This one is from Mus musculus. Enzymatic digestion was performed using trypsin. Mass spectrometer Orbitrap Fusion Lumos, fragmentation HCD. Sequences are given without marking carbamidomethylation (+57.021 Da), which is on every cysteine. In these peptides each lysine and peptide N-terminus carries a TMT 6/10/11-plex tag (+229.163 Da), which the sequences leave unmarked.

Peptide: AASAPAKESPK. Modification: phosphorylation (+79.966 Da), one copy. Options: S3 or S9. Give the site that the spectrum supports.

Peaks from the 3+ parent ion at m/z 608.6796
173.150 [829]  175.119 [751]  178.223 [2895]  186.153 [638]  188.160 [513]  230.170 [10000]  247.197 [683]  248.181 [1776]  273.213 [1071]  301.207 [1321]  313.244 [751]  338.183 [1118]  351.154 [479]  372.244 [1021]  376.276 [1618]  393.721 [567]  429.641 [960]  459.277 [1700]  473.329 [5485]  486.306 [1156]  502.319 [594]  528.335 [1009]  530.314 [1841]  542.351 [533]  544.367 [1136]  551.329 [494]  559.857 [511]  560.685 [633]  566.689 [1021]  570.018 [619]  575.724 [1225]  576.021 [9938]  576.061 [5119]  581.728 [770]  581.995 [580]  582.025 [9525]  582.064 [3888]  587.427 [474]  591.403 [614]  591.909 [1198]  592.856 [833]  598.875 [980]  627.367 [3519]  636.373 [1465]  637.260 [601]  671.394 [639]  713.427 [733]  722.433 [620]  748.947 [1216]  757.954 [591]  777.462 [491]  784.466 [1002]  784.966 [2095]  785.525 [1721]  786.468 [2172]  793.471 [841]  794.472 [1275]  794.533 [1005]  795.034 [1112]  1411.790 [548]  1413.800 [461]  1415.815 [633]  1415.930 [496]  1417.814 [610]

The ion evidence from b3 at 459.277, b7^2+ at 528.335 and b4 at 530.314 matches a modified S9 and not a modification on S3. The modification is assigned to S9: AASAPAKES(ph)PK.

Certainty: secure
Fragment matches: 230.170 -> intact tag; 273.213 -> a1; 301.207 -> b1; 372.244 -> b2; 376.276 -> y1; 459.277 -> b3; 473.329 -> y2; 502.319 -> a4; 528.335 -> b7^2+; 530.314 -> b4; 542.351 -> y3-H3PO4; 576.021 -> p-H3PO4^3+; 592.856 -> b8^2+; 598.875 -> y7-H3PO4^2+; 627.367 -> b5; 671.394 -> y4-H3PO4; 713.427 -> y10-H3PO4^2+